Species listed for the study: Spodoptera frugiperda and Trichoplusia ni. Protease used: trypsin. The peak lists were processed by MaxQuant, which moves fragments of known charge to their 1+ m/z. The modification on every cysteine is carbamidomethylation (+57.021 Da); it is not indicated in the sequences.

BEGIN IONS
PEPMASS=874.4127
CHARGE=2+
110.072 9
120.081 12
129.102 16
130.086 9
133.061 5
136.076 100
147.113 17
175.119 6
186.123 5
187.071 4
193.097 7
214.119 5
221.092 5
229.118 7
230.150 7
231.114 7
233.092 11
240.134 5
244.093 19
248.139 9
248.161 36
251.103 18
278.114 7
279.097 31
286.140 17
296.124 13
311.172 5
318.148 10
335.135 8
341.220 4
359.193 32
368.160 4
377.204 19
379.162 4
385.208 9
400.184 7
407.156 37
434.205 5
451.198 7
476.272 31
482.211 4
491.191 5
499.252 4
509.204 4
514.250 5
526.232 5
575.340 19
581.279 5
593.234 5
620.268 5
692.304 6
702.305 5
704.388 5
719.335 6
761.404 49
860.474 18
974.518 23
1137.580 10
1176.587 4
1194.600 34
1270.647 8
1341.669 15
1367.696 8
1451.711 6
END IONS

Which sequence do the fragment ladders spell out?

The precursor at m/z 874.4127 with charge 2+ has a neutral mass of 1746.811 Da.

y ladder, starting at 19.018 for water plus a proton, read from the C-terminus:
y1 147.113: +128.095 = K
y2 248.161: +101.048 = T
y3 377.204: +129.043 = E
y4 476.272: +99.068 = V
y5 575.340: +99.068 = V
y6 704.388: +129.048 = E
y7 761.404: +57.016 = G
y8 860.474: +99.070 = V
y9 974.518: +114.044 = N
y10 1137.580: +163.062 = Y
y11 1194.600: +57.020 = G
y12 1341.669: +147.069 = F
Subtracting the last y ion from MH+: 406.15 = an unresolved gap

b-ion series, N-terminus onward, starting at 1.007 (a proton):
b2 279.097: +278.090 = a gap (could be D + Y, or F + M, or M + M(+15.99), in either order)
b3 407.156: +128.059 = Q

Together the steps give {278.090}QFGYNVGEVVETK, with each open stretch written as its mass.

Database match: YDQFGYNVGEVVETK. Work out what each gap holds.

278.090 Da is YD, whose residues add up to 278.090.
Its calculated mass is 1746.810 Da, and the precursor gives 1746.811.

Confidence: near certain, 99%
Peak identities:
mz,ion
120.08,immonium F
129.10,y(1)-H2O
130.09,y(1)-NH3
136.08,immonium Y
147.11,y(1)
186.12,int NV-CO
187.07,int GE
193.10,int GY-CO
214.12,int NV
221.09,int GY
229.12,int EV
230.15,y(2)-H2O
244.09,int DQ
248.16,y(2)
251.10,a(2)
278.11,int YN
279.10,b(2)
286.14,int VGE
335.14,int GYN
359.19,y(3)-H2O
368.16,int FGY
377.20,y(3)
379.16,a(3)
385.21,int VGEV
400.18,int NVGE
407.16,b(3)
434.21,int GYNV
476.27,y(4)
575.34,y(5)
593.23,b(5)-H2O
704.39,y(6)
761.40,y(7)
860.47,y(8)
974.52,y(9)
1137.58,y(10)
1176.59,y(11)-H2O
1194.60,y(11)
1341.67,y(12)
1451.71,y(13)-H2O